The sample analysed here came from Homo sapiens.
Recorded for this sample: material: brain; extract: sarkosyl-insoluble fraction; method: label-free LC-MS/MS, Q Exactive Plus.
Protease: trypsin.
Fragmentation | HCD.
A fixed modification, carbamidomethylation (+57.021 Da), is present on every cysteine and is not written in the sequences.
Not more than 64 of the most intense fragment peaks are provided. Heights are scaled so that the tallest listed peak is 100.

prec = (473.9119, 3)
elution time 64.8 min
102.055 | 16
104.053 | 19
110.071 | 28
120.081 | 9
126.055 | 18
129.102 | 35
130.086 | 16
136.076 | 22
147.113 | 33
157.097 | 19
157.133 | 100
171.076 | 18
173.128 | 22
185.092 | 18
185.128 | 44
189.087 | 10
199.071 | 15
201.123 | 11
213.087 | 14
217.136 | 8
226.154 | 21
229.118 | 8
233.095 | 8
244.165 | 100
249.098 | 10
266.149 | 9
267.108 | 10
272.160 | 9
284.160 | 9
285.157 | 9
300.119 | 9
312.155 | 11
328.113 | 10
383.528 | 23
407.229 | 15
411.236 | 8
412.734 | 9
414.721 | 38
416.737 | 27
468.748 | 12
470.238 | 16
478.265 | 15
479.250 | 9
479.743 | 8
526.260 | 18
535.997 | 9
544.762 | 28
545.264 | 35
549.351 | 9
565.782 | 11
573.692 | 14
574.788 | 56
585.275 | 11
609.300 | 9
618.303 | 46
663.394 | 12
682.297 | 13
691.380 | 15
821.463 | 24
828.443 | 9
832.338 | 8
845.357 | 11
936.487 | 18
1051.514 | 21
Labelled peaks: y1 +K = 147.113, y4 +FRV = 549.351, y5 +N = 663.394, y7 +GT = 821.463, y7 2+ = 411.236, y8 +D = 936.487, y8 2+ = 468.748, y9 +D = 1051.514, y9 2+ = 526.260, y10 2+ +P = 574.788, y10 3+ = 383.528, y11 2+ +S = 618.303, b2 +AL = 185.128, b3 +S = 272.160, y1-H2O = 129.102, y1-NH3 = 130.086, y10-H2O 2+ = 565.782, y11-H2O 2+ = 609.300, a2 = 157.133, a3 = 244.165, SP-CO internal = 157.097, LS-CO internal = 173.128, SP internal = 185.092, LS internal = 201.123, PD internal = 213.087, SPD internal = 300.119, PDD internal = 328.113, immonium F = 120.081
Assignment: ALSPDDGTNFRVK (high, 99%)
Formula: C61H98N18O21
Calculated monoisotopic mass: 1418.7154 Da
Mass error: -1.1 ppm
Explained intensity: 57%
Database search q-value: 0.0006
Protein's organism: Homo sapiens
Measured neutral mass: 1418.714 Da
Cleavage: one end was not made by the enzyme
Residues the ladder does not order: A1-L2, G7-T8, F10-V12